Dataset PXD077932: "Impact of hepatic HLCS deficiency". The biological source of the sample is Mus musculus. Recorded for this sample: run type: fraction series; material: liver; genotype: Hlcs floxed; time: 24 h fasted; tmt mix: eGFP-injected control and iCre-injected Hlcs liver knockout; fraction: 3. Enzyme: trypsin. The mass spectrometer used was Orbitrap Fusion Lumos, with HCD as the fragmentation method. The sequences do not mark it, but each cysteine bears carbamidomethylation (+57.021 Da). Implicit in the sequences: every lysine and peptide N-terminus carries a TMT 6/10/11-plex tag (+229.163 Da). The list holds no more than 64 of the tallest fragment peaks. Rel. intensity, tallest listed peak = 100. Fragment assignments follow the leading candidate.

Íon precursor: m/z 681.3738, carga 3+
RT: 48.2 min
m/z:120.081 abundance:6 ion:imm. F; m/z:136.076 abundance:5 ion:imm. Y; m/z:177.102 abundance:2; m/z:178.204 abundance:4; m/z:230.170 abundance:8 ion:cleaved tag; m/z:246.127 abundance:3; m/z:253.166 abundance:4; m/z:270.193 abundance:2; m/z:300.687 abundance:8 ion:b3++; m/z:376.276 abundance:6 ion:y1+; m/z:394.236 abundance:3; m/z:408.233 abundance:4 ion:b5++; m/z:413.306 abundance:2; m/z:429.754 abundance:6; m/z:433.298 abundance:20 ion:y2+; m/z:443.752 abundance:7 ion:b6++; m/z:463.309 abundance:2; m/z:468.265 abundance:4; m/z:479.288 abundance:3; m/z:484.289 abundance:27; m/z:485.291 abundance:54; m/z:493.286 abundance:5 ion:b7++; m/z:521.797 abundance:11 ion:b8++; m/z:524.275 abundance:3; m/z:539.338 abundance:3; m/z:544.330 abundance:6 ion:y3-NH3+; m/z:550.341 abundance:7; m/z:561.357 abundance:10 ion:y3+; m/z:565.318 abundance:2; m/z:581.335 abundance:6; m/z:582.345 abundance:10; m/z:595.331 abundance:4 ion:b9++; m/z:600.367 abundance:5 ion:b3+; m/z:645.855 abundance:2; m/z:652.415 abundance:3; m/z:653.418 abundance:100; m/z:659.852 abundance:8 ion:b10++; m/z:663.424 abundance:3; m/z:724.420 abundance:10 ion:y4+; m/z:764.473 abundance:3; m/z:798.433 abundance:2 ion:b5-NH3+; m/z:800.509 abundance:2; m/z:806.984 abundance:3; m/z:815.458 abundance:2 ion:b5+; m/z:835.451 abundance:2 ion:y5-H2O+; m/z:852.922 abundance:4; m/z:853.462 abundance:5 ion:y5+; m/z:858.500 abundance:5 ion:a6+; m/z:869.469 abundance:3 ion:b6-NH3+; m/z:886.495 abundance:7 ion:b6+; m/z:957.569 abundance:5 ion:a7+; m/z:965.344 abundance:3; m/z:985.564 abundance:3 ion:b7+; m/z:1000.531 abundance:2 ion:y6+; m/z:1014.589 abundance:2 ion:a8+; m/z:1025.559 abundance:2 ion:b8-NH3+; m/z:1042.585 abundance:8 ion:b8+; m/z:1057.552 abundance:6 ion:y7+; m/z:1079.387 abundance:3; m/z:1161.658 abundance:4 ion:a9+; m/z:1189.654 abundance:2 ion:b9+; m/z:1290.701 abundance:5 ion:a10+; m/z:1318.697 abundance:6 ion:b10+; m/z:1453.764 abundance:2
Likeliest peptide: RVDQSAVGFEYQGK (confident, 99%)
Modifications: only the fixed ones | Precursor error: -0.1 ppm | Cleavages seen: 10 of 13 | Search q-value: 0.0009